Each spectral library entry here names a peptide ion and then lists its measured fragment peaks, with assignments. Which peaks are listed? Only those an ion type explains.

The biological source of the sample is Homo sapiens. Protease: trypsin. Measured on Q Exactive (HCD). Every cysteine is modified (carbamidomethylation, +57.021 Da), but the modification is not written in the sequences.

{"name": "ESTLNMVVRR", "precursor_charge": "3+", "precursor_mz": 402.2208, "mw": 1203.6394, "masses": [84.045, 86.097, 87.056, 102.056, 104.053, 112.088, 175.119, 187.144, 189.087, 197.129, 199.072, 215.140, 218.096, 228.135, 246.091, 265.183, 330.703, 345.159, 379.211, 387.724, 413.264, 430.287, 444.266, 494.791, 512.332, 529.357, 538.306, 643.371, 757.417], "heights": [49, 100, 8, 18, 8, 15, 74, 47, 10, 9, 8, 7, 7, 13, 9, 8, 32, 7, 18, 87, 26, 9, 76, 22, 23, 9, 11, 10, 15], "ann": ["E-H2O immonium", "L/I immonium", "N immonium", "a1+", "M immonium", "R-NH3 immonium", "y1+", "internal TL-CO", "a2+", "internal TL-H2O", "b2-H2O+", "internal TL", "internal NM-CO", "internal LN", "internal NM", "y4++", "y5++", "internal NMV", "y6-NH3++", "y6++", "y3-NH3+", "y3+", "y7++", "y8++", "y4-NH3+", "y4+", "y9++", "y5-NH3+", "y6-NH3+"]}
Confidence: 99%